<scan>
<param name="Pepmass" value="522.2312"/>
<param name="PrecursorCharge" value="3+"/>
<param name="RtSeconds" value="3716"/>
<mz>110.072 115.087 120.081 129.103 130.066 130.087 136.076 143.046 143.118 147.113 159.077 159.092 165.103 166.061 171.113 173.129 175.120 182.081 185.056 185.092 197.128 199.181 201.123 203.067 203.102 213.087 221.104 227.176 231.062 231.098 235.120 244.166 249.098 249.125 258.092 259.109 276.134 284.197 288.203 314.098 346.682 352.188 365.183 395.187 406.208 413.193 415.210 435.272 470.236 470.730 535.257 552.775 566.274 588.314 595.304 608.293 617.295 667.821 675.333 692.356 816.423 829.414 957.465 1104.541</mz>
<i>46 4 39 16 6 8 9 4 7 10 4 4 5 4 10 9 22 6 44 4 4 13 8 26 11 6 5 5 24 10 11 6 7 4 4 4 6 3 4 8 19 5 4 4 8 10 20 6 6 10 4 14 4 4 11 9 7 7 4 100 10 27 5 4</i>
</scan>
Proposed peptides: {"DDTEFQHPC(cam)FLR": 0.99}
Mods: carbamidomethylation on C9 | Formula: C68H97N19O22S | Mass error: -3.7 ppm | Backbone bonds with an ion: 10 of 11 | Protein: Heat shock factor protein 1 (HSF1, Q00613)
Assigned peaks:
  110.072 imm H
  120.081 imm F
  175.120 y1
  203.067 a2
  203.102 int(TE-CO)
  213.087 int(TE-H2O)
  231.062 b2
  231.098 int(TE)
  235.120 int(HP)
  258.092 int(PC(cam))
  276.134 int(FQ)
  288.203 y2
  314.098 b3-H2O
  346.682 y5 2+
  413.193 int(FQH)
  415.210 y6 2+
  435.272 y3
  470.730 y7-NH3 2+
  552.775 y8 2+
  595.304 y4
  608.293 y9-H2O 2+
  617.295 y9 2+
  667.821 y10 2+
  675.333 y5-NH3
  692.356 y5
  829.414 y6
  957.465 y7
  1104.541 y8

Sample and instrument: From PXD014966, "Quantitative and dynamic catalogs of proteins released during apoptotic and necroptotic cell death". The specimen is from Homo sapiens. Digestion: trypsin. Fragment ions were generated by HCD.